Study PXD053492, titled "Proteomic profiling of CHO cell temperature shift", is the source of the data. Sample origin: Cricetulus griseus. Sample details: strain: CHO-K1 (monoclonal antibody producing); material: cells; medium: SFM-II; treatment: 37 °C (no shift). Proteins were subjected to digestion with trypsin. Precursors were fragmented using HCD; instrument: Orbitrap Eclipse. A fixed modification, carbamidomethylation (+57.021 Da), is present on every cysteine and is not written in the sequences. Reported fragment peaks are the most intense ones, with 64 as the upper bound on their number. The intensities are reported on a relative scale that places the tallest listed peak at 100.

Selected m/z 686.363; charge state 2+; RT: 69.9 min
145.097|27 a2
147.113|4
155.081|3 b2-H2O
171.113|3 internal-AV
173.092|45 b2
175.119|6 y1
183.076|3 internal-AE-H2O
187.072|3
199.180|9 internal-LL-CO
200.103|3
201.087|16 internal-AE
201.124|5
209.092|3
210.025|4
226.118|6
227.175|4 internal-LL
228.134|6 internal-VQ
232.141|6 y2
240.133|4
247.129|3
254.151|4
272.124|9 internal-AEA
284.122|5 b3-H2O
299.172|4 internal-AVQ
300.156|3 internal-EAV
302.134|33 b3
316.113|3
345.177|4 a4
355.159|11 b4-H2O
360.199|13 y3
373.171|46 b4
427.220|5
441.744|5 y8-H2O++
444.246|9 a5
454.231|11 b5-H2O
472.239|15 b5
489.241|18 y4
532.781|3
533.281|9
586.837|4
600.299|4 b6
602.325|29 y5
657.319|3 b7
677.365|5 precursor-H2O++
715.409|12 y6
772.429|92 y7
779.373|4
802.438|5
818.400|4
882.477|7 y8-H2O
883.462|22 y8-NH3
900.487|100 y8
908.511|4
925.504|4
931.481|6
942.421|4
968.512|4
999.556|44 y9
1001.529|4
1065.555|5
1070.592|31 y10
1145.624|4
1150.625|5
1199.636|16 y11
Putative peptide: TAEAVQGLLEQGR - 99%
Modified residues: none
Elemental formula: C57H98N18O21
Theoretical neutral mass: 1370.7154 Da
Matched intensity: 85%
Cleavages seen: 11 of 12
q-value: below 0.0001
Stretches of unproven order: T1-A2